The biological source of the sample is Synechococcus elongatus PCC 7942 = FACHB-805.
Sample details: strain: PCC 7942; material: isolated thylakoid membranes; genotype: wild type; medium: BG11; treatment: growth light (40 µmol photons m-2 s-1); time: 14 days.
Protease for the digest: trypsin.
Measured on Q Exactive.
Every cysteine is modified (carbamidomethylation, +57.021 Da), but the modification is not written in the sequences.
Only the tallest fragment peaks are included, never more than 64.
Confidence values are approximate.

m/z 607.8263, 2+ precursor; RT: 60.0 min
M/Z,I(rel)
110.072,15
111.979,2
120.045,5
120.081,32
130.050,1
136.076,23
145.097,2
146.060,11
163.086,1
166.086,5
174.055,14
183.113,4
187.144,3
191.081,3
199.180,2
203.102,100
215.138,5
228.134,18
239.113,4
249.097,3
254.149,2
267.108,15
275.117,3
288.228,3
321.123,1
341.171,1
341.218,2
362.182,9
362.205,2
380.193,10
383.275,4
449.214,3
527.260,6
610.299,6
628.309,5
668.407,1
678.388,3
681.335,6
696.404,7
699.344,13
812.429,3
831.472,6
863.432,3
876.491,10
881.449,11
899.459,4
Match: HELFTALSIPS
Estimated confidence: 99%
Close rivals: n/a
Error: +3.1 ppm; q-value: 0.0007; Protein: DUF3102 domain-containing protein (Synpcc7942_1798, Q31M91); Protein's organism: Synechococcus elongatus; Residues the ladder does not order: H1-E2, P10-S11
Assignments: 203.102: y2; 267.108: b2; 380.193: b3; 527.260: b4; 628.309: b5; 699.344: b6; 812.429: b7; 899.459: b8; 249.097: b2-H2O; 362.182: b3-H2O; 610.299: b5-H2O; 681.335: b6-H2O; 341.171: b6-H2O++; 881.449: b8-H2O; 239.113: a2; 362.205: int LFT; 110.072: imm H; 120.081: imm F